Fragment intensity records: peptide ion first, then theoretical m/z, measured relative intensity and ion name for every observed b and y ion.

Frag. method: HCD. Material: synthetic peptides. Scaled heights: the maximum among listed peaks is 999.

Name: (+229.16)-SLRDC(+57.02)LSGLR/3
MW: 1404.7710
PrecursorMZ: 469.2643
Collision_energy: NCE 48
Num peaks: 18
175.119 999 y1
288.203 60 y2
293.697 70 b3++
317.202 440 b1
345.224 140 y3
351.211 240 b4++
430.286 280 b2
431.226 170 b5++
432.257 490 y4
487.768 20 b6++
531.284 60 b7++
559.795 60 b8++
586.387 20 b3
616.337 20 b9++
701.414 60 b4
705.371 180 y6
820.398 120 y7
861.445 20 b5

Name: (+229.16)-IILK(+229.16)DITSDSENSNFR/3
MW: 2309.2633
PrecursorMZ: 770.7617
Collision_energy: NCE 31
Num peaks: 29
175.119 120 y1
322.187 30 y2
343.254 230 b1
436.230 20 y3
456.338 120 b2
463.844 120 b4++
521.357 999 b5++
523.262 30 y4
569.422 60 b3
577.899 220 b6++
628.423 130 b7++
637.305 90 y5
671.939 40 b8++
729.453 380 b9++
766.348 10 y6
772.969 50 b10++
837.490 80 b11++
853.380 180 y7
871.431 40 y13++
894.511 40 b12++
927.973 50 y14++
938.027 20 b13++
968.407 10 y8
984.515 100 y15++
995.049 30 b14++
1055.439 30 y9
1068.583 20 b15++
1156.487 30 y10
1269.571 20 y11

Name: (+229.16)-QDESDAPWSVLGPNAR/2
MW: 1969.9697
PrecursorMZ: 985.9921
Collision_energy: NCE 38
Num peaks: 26
175.119 300 y1
246.156 100 y2
358.229 410 b1
360.199 20 y3
457.252 170 y4
473.256 789 b2
514.273 330 y5
602.298 230 b3
627.357 190 y6
689.330 100 b4
726.426 80 y7
804.357 999 b5
813.458 100 y8
875.394 470 b6
972.447 40 b7
999.537 40 y9
1096.590 230 y10
1158.526 50 b8
1167.627 589 y11
1245.558 60 b9
1282.654 40 y12
1344.627 30 b10
1369.686 60 y13
1457.711 20 b11
1498.729 60 y14
1613.755 20 y15

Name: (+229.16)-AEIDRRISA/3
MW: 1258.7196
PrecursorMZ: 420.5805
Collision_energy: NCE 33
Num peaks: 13
177.087 160 y2
301.207 140 b1
301.690 999 y5++
359.204 20 y6++
407.735 60 b5++
415.746 320 y7++
430.250 599 b2
446.272 60 y4
480.267 40 y8++
485.785 40 b6++
543.334 70 b3
602.373 20 y5
658.361 260 b4

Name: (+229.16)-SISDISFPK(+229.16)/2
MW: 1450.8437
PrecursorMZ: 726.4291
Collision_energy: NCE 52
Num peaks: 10
317.202 829 b1
376.276 270 y1
430.286 200 b2
473.328 480 y2
517.318 130 b3
620.397 20 y3
632.345 999 b4
707.429 20 y4
745.429 90 b5
832.461 50 b6

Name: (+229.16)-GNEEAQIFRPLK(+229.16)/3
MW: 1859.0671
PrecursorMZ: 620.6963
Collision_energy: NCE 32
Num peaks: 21
287.192 60 b1
293.710 140 y3++
371.760 40 y4++
376.276 230 y1
401.235 70 b2
445.295 50 y5++
489.360 60 y2
530.277 190 b3
565.866 30 y7++
586.413 999 y3
601.385 539 y8++
637.838 460 b9++
659.320 420 b4
665.906 190 y9++
730.357 130 b5
742.514 20 y4
742.907 50 b11++
787.449 60 y11++
858.415 370 b6
889.582 20 y5
971.500 130 b7

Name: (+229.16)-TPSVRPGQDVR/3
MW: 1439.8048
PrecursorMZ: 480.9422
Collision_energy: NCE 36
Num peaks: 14
175.119 200 y1
274.187 999 y2
331.218 130 b1
336.177 30 y6++
385.740 110 b5++
462.777 20 b7++
515.303 100 b3
526.806 40 b8++
555.804 50 y10++
574.294 30 y5
584.320 929 b9++
614.371 40 b4
633.854 30 b10++
671.347 170 y6

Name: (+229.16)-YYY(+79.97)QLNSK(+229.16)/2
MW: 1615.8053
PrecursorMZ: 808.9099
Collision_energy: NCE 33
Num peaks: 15
376.276 390 y1
393.234 999 b1
463.308 440 y2
556.297 440 b2
577.351 599 y3
612.797 40 y7++
690.435 360 y4
799.327 240 b3
818.493 280 y5
927.385 320 b4
1040.469 260 b5
1061.523 220 y6
1154.512 240 b6
1224.586 470 y7
1241.544 70 b7

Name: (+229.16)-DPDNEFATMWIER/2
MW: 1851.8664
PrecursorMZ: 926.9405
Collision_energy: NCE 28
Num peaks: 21
175.119 260 y1
304.162 30 y2
345.197 999 b1
417.246 20 y3
557.277 400 b3
603.325 30 y4
671.320 20 b4
734.365 30 y5
754.846 50 y12++
800.362 100 b5
835.413 40 y6
906.450 80 y7
947.431 40 b6
1018.468 40 b7
1053.519 70 y8
1119.516 30 b8
1182.561 20 y9
1250.556 60 b9
1296.604 160 y10
1508.684 240 y12
1678.762 30 b12

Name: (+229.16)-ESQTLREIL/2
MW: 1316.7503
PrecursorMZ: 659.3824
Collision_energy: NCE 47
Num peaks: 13
132.102 160 y1
245.186 40 y2
359.213 639 b1
446.245 500 b2
472.772 290 b6++
530.330 170 y4
537.293 100 b7++
574.303 999 b3
643.414 60 y5
675.351 939 b4
788.435 240 b5
872.520 90 y7
959.552 190 y8